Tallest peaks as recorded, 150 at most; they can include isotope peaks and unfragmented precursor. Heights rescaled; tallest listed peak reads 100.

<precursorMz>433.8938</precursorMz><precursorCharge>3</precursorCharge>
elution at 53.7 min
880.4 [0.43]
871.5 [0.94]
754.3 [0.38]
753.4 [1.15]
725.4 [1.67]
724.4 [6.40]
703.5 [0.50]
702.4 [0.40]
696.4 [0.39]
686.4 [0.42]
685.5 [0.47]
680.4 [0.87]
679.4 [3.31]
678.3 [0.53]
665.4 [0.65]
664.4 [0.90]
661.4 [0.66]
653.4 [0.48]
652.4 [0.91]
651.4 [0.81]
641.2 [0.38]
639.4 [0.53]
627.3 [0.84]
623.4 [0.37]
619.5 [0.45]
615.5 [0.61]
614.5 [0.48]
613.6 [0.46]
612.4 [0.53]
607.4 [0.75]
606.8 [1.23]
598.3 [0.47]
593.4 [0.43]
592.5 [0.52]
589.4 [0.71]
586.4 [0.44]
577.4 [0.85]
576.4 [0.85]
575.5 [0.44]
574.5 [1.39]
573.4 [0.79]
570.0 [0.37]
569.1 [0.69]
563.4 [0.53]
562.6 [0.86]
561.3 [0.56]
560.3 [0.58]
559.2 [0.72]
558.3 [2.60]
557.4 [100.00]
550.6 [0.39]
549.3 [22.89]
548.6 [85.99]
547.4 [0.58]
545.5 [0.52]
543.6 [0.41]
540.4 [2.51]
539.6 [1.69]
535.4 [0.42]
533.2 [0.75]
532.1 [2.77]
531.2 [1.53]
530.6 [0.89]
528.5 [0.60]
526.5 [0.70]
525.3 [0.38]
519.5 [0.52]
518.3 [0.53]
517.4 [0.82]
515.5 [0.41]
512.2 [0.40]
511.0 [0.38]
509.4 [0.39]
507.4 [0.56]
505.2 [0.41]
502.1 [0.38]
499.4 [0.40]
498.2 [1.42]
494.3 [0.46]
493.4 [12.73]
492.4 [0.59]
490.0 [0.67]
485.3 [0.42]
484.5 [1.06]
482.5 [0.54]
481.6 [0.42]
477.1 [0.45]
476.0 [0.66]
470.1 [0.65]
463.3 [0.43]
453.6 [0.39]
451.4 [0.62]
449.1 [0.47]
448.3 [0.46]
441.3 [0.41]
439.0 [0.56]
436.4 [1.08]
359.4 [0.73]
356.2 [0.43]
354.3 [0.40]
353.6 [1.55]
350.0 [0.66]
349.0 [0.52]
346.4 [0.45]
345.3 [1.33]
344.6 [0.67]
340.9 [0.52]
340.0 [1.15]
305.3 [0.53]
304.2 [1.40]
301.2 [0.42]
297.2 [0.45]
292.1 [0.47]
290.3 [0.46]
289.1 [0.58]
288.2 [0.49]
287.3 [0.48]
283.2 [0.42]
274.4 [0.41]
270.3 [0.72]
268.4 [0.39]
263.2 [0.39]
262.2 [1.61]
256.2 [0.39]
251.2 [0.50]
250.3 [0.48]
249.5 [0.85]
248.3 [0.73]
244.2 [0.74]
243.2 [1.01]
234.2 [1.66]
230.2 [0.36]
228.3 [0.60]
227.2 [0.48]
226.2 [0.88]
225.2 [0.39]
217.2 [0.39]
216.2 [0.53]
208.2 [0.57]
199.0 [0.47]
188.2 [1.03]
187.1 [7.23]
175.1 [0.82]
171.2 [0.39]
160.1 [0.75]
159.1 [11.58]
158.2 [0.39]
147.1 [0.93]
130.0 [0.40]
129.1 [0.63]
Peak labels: y6 (724.4), y8++ (493.4), y9++ (557.4), b2 (187.1), y9-H2O++ (548.6), a2 (159.1), y6 isotope (725.4)
Peptide candidates: {"SVQNFPEHITK": "99%"}
Modified residues: none
Chemical formula: C58H90N16O18
Mass error: -1.8 ppm
Explained intensity: 65%
Protein match: 3-dehydroquinate synthetase (aroB, Q6MHP3)
Protein positions: 58-68
Observed mass: 1298.660 Da

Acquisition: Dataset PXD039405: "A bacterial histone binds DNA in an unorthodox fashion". Conditions of this sample: organism: Bdellovibrio bacteriovorus; material: cells; extract: sucrose gradient top fraction (soluble cytosolic proteins); method: LTQ Orbitrap Velos, CID, 120 min stepped gradient. The digest was prepared with trypsin. Tandem mass spectra were obtained by CID. Fragment m/z values are accurate only to about 0.5.